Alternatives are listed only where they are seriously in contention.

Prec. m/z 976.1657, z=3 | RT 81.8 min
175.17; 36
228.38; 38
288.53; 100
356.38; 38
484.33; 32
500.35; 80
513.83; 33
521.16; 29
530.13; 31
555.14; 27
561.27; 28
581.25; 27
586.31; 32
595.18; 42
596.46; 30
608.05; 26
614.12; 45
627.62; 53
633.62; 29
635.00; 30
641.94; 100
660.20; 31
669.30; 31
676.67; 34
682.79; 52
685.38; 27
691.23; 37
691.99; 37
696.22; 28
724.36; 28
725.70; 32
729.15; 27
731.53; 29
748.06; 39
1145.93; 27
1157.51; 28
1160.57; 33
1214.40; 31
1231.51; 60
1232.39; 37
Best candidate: KPTETQELVQQVLSLATQDSDNPDLR via the M+1 peak
Estimated confidence: very likely, 90%
Calculated mass: 2924.4727 Da
Explained intensity: 44%
Backbone bonds with an ion: 11 of 25
Protein: AP-1 complex subunit beta-1 (Ap1b1, O35643)
Order taken from the database: K1-Q6, E7-V9, V12-L13, S14-L15, T17-S20, P23-D24
Assignments:
| m/z | ion |
|---|---|
| 175.17 | y_1 |
| 288.53 | y_2 |
| 500.35 | y_4 |
| 614.12 | y_5 |
| 729.15 | y_6 |
| 1160.57 | y_10 |
| 581.25 | y_10++ |
| 1231.51 | y_11 |
| 685.38 | b_6 |
| 513.83 | b_9++ |
| 641.94 | b_11++ |
| 748.06 | b_13++ |
| 596.46 | y_5-H2O |
| 1232.39 | y_11 isotope |

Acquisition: The biological source of the sample is Mus musculus. The sample: material: retina; genotype: RhoP23H/WT heterozygous; health: retinitis pigmentosa model (autosomal dominant). Protein digestion was performed with trypsin. Measured on Orbitrap Fusion Lumos (HCD). Fragment m/z values are accurate only to about 0.5.